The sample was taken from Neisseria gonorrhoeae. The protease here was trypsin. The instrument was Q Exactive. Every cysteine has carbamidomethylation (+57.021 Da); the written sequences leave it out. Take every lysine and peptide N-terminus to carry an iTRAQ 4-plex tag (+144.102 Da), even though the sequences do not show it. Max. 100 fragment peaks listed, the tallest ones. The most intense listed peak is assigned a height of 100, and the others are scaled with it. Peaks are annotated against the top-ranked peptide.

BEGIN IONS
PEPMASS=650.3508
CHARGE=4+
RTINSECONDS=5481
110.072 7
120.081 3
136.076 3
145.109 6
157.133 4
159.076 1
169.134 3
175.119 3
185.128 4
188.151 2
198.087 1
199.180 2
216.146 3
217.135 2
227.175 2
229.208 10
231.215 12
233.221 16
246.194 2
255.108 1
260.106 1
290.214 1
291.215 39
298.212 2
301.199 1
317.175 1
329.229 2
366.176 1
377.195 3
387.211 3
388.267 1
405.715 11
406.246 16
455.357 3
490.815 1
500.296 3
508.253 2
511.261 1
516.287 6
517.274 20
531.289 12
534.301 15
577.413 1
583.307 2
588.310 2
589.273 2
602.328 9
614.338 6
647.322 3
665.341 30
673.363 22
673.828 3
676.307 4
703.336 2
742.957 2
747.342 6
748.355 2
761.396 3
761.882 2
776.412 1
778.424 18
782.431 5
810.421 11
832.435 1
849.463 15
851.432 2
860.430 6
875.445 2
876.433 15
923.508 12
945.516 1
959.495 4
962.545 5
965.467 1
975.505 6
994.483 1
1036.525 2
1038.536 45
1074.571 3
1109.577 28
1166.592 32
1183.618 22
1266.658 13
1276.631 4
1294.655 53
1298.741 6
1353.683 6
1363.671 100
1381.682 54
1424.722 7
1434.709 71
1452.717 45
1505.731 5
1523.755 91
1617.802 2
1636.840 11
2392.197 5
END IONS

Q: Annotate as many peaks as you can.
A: {"291.22": "y1 +K", "406.25": "y2 +D", "534.30": "y3 +Q", "665.34": "y4 +M", "778.42": "y5 +L", "849.46": "y6 +A", "962.55": "y7 +L", "216.15": "b1 +A", "329.23": "b2 +L", "531.29": "b4 +SD", "602.33": "b5 +A", "673.36": "b6 +A", "810.42": "b7 +H", "405.72": "b7^2+", "923.51": "b8 +L", "1038.54": "b9 +D", "1109.58": "b10 +A", "1166.59": "b11 +G", "1294.66": "b12 +Q", "1381.68": "b13 +S", "1452.72": "b14 +A", "1523.76": "b15 +A", "1636.84": "b16 +L", "516.29": "y3-H2O", "517.27": "y3-NH3", "761.40": "y5-NH3", "832.44": "y6-NH3", "945.52": "y7-NH3", "1183.62": "y22-NH3^2+", "1276.63": "b12-H2O", "1363.67": "b13-H2O", "1434.71": "b14-H2O", "188.15": "a1", "388.27": "a3", "782.43": "a7", "1266.66": "a12", "1353.68": "a13", "1424.72": "a14", "157.13": "AL-CO internal", "159.08": "SA internal", "185.13": "AL internal", "199.18": "LL-CO internal", "227.18": "LL internal", "260.11": "MQ internal", "298.21": "ALL internal", "366.18": "HLD internal", "110.07": "H immonium", "145.11": "intact tag"}

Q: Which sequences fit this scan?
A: ALSDAAHLDAGQSAALLALMQDK
Match confidence: confident